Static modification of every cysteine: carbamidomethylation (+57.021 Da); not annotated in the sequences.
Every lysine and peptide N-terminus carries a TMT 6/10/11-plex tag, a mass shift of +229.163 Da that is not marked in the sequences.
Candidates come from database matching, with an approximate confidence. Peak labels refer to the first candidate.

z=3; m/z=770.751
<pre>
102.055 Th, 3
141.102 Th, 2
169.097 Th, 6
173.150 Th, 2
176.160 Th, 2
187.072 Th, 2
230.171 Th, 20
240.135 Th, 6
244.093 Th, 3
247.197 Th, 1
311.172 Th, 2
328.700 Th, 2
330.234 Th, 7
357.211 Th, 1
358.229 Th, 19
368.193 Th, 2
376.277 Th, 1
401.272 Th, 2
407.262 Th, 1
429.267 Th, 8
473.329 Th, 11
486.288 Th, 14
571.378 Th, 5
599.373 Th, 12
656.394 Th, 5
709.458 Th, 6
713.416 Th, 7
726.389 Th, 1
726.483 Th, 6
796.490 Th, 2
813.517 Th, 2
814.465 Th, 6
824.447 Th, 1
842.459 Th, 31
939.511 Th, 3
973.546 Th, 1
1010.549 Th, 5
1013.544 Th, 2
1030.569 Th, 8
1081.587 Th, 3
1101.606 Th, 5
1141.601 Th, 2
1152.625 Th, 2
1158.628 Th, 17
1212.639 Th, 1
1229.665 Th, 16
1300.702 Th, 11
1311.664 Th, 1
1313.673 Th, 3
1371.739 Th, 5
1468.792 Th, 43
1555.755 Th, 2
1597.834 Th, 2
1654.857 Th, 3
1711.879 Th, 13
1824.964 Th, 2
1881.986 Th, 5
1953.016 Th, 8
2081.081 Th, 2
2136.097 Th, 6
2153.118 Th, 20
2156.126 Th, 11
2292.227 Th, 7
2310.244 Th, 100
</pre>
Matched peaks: 2310.244 (precursor+) | 1468.792 (y13+) | 842.459 (b7+) | 230.171 (whole tag) | 358.229 (b1+) | 1158.628 (y9+) | 1229.665 (y10+) | 486.288 (b3+) | 1711.879 (y16+) | 599.373 (b4+) | 473.329 (y2+) | 1300.702 (y11+) | 1953.016 (y19+) | 1030.569 (y7+) | 429.267 (b2+) | 330.234 (a1+) | 713.416 (b6+) | 726.483 (y4+) | 240.135 (int(PAA)) | 169.097 (int(PA)) | 709.458 (y4-NH3+) | 814.465 (a7+) | 656.394 (b5+) | 571.378 (a4+) | 1881.986 (y18+) | 1101.606 (y8+) | 1010.549 (b9+) | 1371.739 (y12+) | 1654.857 (y15+) | 939.511 (b8+) | 1081.587 (b10+) | 244.093 (int(GGE)) | 102.055 (Imm-E) | 813.517 (y5+) | 796.490 (y5-NH3+) | 1141.601 (y9-NH3+) | 141.102 (int(PA-CO)) | 311.172 (int(PAAA)) | 401.272 (a2+) | 1824.964 (y17+) | 1013.544 (y7-NH3+) | 1152.625 (b11+) | 1597.834 (y14+) | 368.193 (int(PAAAG)) | 187.072 (int(GE)) | 376.277 (y1+) | 1212.639 (y10-NH3+) | 973.546 (y6+) | 726.389 (y13-NH3++) | 407.262 (y5++) | 824.447 (b7-H2O+)
Proposed sequence: QAGIGGEPAAAGAGCSPRPK, confident
Modified residues: only the fixed ones; Monoisotopic mass: 2309.2316 Da; Bonds covered: 18 of 19; Protein's organism: Homo sapiens; Observed mass: 2309.231 Da

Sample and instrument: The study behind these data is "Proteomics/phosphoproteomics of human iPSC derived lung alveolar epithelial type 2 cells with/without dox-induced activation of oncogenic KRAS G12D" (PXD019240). Source organism: Homo sapiens. The sample: strain: iPSC line with NKX2-1 GFP and SFTPC tdTomato reporters; material: iPSC-derived alveolar epithelial type 2 cells; genotype: doxycycline-inducible KRAS G12D in AAVS1; extract: whole proteome; tmt mix: doxycycline vs vehicle. The peptides result from digestion with trypsin. Measured on Q Exactive HF-X. These are deconvoluted peaks, so an ion of higher charge, the precursor included, can appear at its 1+ m/z.